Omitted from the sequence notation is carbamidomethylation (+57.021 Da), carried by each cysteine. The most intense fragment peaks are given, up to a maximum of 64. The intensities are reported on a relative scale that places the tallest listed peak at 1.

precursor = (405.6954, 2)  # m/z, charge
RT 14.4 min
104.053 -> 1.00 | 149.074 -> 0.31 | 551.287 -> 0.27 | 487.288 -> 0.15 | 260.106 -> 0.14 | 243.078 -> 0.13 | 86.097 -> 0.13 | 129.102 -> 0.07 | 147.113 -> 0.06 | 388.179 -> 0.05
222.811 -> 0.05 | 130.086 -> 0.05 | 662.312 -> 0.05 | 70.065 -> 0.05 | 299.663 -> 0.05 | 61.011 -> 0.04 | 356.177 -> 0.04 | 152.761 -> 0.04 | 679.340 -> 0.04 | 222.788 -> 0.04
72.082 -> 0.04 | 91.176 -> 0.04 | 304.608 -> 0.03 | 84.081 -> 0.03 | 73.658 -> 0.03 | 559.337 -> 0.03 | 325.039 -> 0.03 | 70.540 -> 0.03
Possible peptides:
* MQGM[Oxidation]SIK (confidence 95%)
Modifications: oxidation on M4
Chemical formula: C32H59N9O11S2
Calculated mass: 809.3775 Da
Precursor error: -1.6 ppm
Bond coverage: 3 of 6
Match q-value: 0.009
Organism: Psylliodes chrysocephalus
Assigned peaks:
y1	147.113
y5	551.287
y6	679.340
b2	260.106
y1-H2O	129.102
y1-NH3	130.086
y5-CH4SO	487.288
y6-NH3	662.312
b2-NH3	243.078
imm K-NH3	84.081
imm L/I	86.097
imm M	104.053

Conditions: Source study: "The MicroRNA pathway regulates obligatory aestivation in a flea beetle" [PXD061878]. Species sampled: Psylliodes chrysocephalus. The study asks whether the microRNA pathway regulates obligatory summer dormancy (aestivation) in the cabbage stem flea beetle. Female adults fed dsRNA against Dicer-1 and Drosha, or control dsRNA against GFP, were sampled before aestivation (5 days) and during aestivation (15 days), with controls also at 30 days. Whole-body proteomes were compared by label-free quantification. Conditions of this sample: material: whole body, adult females (pool of 4). Peptides were produced with trypsin as the protease. Instrument: Q Exactive, HCD.